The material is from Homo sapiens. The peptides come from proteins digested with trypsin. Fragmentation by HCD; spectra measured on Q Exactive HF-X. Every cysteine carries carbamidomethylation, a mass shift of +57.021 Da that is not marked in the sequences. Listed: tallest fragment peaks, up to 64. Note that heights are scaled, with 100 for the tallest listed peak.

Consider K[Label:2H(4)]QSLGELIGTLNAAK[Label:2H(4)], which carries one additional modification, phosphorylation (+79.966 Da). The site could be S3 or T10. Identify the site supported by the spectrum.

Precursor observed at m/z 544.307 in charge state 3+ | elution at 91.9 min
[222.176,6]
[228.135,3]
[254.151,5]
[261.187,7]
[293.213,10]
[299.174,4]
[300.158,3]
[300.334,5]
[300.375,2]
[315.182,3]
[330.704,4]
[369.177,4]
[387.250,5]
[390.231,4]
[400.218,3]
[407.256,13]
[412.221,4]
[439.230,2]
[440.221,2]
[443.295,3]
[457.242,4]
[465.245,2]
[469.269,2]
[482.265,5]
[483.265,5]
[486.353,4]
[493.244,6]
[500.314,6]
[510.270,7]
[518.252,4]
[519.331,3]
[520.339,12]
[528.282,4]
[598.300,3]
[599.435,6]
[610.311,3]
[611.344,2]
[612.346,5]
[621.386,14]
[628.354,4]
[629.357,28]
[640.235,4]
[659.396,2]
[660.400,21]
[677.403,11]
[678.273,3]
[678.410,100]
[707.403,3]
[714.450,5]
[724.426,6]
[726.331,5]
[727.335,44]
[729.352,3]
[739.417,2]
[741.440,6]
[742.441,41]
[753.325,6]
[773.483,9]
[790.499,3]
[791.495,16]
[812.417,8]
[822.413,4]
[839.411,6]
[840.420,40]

It is S3, and not T10, that fits y7 at 678.410, b6 at 727.335 and b7 at 840.420. So it is S3: K[Label:2H(4)]QS[Phospho]LGELIGTLNAAK[Label:2H(4)].

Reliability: secure, 99%
Fragment annotation:
222.176: y2
293.213: y3
407.256: y4
520.339: y5
621.386: y6
678.410: y7
791.495: y8
261.187: b2
727.335: b6
840.420: b7
390.231: y4-17
660.400: y7-18
330.704: y7-18^2
773.483: y8-18
387.250: y8-18^2
443.295: b4-98
500.314: b5-98
629.357: b6-98
315.182: b6-98^2
742.441: b7-98
822.413: b7-18
228.135: int LN
299.174: int LNA
300.158: int LGE
400.218: int TLNA